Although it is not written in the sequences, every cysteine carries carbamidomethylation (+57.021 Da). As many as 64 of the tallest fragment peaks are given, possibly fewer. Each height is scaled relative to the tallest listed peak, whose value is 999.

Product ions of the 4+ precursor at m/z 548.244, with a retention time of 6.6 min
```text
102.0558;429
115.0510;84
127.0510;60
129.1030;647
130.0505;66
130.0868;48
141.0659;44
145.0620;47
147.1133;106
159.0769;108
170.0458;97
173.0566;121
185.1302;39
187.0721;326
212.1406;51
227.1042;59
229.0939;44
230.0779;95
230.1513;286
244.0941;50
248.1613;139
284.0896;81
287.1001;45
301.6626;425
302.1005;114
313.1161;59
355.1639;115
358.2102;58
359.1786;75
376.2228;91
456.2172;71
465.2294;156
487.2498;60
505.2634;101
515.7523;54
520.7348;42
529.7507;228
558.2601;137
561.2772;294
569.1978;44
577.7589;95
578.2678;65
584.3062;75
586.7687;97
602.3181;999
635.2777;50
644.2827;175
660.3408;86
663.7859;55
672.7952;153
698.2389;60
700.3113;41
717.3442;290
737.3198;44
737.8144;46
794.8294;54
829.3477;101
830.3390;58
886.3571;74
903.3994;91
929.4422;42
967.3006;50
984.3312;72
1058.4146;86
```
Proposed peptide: TKGGKDGGGGGGEGGDGEDPEQTK (prob. 99%)
Modified residues: none; Bonds covered: 14 of 23; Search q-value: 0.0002; Protein match: Vesicle-fusing ATPase (AXG93_1847s1450, A0A176VH70); Position in protein: 477-500; Species: Marchantia polymorpha; Precursor neutral mass: 2188.947 Da; Order not shown by the fragments: T1-K2, G4-G12
Interpreted peaks:
E immonium: 102.0558
GG internal: 115.0510
y1-H2O: 129.1030
y1-NH3: 130.0868
DG-CO internal: 145.0620
y1: 147.1133
GE-CO internal: 159.0769
DG internal: 173.0566
GE internal: 187.0721
b2-H2O: 212.1406
PE internal: 227.1042
GGGG internal: 229.0939
DGG internal: 230.0779
b2: 230.1513
GGE internal: 244.0941
y2: 248.1613
DGE-H2O internal: 284.0896
DGGG internal: 287.1001
y5++: 301.6626
DGE internal: 302.1005
PEQ internal: 355.1639
y3-H2O: 358.2102
y6++: 359.1786
y3: 376.2228
b12-H2O++: 456.2172
b12++: 465.2294
y4-H2O: 487.2498
y4: 505.2634
b13++: 529.7507
b14++: 558.2601
b15-H2O++: 577.7589
y5-H2O: 584.3062
b15++: 586.7687
y5: 602.3181
y21+++: 635.2777
b16++: 644.2827
b17-H2O++: 663.7859
b17++: 672.7952
y6-NH3: 700.3113
y6: 717.3442
b18++: 737.3198
b19++: 794.8294
y8: 903.3994
b12: 929.4422
Likely interfering peptide: HSDNDENGDVGNQSR, charge 3, m/z 548.56; its peaks: y5 561.2772, b5 569.1978, y6 660.3408, b6 698.2389, b9 984.3312

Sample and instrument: The sample originates from Marchantia polymorpha. Peptides were generated by digestion with trypsin. The spectra come from Q Exactive, and fragmentation was by HCD.